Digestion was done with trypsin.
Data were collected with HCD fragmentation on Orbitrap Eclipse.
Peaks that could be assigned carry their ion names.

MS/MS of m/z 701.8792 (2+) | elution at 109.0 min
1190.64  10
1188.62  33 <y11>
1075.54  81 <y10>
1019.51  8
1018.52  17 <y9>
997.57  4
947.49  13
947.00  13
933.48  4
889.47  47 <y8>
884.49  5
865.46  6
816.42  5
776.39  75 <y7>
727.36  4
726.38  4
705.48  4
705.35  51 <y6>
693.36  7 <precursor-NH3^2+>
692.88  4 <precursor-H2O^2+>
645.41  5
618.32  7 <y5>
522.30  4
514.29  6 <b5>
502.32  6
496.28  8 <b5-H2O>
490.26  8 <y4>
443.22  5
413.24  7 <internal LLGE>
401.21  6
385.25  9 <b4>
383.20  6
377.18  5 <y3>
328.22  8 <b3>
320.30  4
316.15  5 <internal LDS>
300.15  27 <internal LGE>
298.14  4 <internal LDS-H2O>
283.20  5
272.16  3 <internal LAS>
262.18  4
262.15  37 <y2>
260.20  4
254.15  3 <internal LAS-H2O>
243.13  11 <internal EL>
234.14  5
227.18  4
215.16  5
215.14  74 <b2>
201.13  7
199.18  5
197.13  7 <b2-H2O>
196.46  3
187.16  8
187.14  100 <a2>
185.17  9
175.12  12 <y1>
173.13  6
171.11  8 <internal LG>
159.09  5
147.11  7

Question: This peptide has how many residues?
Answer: 13 residues long.

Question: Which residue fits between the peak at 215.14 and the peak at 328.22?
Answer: Between the peaks lies a gap of 113.08, matching leucine or isoleucine (L/I), for which the residue mass is 113.08.

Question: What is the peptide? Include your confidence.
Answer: {"TLLGELASQLDSR": "99%"}

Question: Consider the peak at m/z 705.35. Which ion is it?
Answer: Peak m/z 705.35 -> y6: the last 6 residues (SQLDSR), charge 1+.

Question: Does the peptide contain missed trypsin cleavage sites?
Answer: No site was missed.

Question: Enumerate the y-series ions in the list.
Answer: y1, y2, y3, y4, y5, y6, y7, y8, y9, y10 and y11.